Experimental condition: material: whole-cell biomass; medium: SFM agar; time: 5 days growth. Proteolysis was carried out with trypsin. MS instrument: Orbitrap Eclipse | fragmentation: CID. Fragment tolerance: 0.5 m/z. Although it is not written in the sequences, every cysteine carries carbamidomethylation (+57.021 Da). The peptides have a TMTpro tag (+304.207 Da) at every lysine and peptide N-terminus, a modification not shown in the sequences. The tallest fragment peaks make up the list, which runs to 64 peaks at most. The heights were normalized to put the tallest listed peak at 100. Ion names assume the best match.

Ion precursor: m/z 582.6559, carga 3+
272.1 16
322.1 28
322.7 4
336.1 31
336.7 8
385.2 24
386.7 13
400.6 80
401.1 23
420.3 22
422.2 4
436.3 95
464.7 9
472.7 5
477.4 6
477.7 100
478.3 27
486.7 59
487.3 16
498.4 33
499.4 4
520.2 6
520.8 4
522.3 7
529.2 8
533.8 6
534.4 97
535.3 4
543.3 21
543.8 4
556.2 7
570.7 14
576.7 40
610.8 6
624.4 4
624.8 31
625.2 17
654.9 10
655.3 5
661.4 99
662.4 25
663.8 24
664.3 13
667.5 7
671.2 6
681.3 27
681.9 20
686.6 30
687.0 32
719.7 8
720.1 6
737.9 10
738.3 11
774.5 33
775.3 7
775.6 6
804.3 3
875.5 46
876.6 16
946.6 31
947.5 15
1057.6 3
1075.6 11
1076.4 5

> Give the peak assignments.
y2 +PR = 272.1, y3 +L = 385.2, y4 +L = 498.4, y5 +Y = 661.4, y6 +I = 774.5, y7 +T = 875.5, y8 +A = 946.6, y9 +E = 1075.6, y12^2 +GGH = 663.8, b1 +D = 420.3, b2 +G = 477.4, b3 +G = 534.4, b4 +H = 671.2, b4^2 = 336.1, b5^2 +E = 400.6, b6^2 +A = 436.3, b7^2 +T = 486.7, b8^2 +I = 543.3, b9^2 +Y = 624.8, b10^2 +L = 681.3, b11^2 +L = 738.3, y12-H2O^2 = 654.9, b7-H2O^2 = 477.7, parent-H2O^3 = 576.7, y4 13C = 499.4, b3 13C = 535.3, y5 13C = 662.4, y7 13C = 876.6, y8 13C = 947.5, y9 13C = 1076.4

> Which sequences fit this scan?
{"DGGHEATIYLLPR": "high, 99%"}

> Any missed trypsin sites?
The peptide contains none.